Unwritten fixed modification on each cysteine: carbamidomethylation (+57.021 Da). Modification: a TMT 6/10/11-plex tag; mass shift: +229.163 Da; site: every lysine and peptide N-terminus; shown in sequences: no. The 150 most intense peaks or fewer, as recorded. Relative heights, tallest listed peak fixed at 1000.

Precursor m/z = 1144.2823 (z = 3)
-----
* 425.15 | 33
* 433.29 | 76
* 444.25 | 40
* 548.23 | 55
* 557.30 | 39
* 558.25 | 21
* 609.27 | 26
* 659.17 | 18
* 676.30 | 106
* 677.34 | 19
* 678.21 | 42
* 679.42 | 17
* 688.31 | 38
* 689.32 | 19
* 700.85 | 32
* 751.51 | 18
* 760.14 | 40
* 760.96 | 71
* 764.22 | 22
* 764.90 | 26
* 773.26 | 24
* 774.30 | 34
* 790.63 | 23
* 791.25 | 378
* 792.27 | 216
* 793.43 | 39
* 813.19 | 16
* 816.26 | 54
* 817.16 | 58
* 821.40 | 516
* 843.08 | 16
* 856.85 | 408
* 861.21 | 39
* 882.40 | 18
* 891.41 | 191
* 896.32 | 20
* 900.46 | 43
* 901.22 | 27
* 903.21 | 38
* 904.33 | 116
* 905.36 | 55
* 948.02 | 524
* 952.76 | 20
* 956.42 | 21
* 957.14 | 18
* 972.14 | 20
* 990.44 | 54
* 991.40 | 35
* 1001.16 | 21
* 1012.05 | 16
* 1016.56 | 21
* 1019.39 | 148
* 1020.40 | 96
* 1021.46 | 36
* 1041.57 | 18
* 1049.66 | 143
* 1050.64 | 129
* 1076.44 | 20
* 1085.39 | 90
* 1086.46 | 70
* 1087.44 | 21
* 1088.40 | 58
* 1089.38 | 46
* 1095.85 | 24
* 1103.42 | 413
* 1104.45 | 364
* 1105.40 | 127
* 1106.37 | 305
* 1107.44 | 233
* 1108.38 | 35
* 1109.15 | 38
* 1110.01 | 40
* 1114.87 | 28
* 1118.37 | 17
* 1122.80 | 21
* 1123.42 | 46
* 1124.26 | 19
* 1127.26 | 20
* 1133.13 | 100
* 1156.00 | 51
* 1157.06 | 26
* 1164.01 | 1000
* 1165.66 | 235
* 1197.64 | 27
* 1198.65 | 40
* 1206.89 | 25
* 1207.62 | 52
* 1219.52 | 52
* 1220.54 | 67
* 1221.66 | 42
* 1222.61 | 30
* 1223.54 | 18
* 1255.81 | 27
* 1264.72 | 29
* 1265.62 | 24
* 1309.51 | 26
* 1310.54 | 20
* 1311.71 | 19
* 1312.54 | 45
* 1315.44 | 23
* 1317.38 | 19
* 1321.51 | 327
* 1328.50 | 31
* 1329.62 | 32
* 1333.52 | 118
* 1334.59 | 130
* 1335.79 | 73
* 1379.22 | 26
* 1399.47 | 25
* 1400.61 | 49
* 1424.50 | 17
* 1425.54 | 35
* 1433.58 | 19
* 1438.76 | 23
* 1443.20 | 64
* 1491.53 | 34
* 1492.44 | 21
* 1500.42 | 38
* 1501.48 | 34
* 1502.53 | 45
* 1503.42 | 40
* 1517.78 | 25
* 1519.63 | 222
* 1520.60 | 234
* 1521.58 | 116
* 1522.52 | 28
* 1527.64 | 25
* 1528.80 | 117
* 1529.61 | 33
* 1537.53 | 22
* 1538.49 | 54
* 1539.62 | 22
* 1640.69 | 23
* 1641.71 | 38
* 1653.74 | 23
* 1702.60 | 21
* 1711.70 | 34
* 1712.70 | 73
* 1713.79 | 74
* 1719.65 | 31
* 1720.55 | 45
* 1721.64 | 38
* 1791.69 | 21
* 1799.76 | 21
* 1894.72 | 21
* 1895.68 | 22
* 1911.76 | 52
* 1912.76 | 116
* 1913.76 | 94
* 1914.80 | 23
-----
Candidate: TILMQSSLPQAQLASIWNLSDIDQDGK
Chance of being right: 0.99
Next best: none
Formula: C145[13C]8H250N36[15N]2O48S | Precursor error: +0.9 ppm | Bond coverage: 20 of 26 | Species: Mus musculus | Residues the ladder does not order: T1-I2, P9-A11, S15-I16, G26-K27
Peak labels: y2 (433.29), b2 (444.25), y3 (548.23), b3 (557.30), y4 (676.30), y4 13C (677.34), b4 (688.31), b4 13C (689.32), y5-18 (773.26), y5 (791.25), y5 13C (792.27), b5 (816.26), b13^2+ (821.40), b14^2+ (856.85), b15-18^2+ or b15-17^2+ (891.41), y6 (904.33), y6 13C (905.36), b16-18^2+ or b16-17^2+ (948.02), b16^2+ (956.42), b7 (990.44), b7 13C (991.40), y16^2+ (1016.56), y7 (1019.39), y7 13C (1020.40), b17^2+ (1049.66), b8-18 (1085.39), y8-18 (1088.40), b8 (1103.42), b8 13C (1104.45), y8 (1106.37), y8 13C (1107.44), y9 (1219.52), y10 (1333.52), y11 (1519.63), y11 13C (1520.60), b12 (1527.64), b13 (1640.69), y13 (1719.65)

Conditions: The sample was prepared from Mus musculus. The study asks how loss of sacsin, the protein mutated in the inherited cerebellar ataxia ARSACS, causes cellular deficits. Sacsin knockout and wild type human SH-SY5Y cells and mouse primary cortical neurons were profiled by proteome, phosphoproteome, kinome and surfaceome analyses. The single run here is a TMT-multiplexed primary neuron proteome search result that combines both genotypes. The sample was digested using trypsin. Fragmentation method: CID. Fragment tolerance: 0.5 m/z.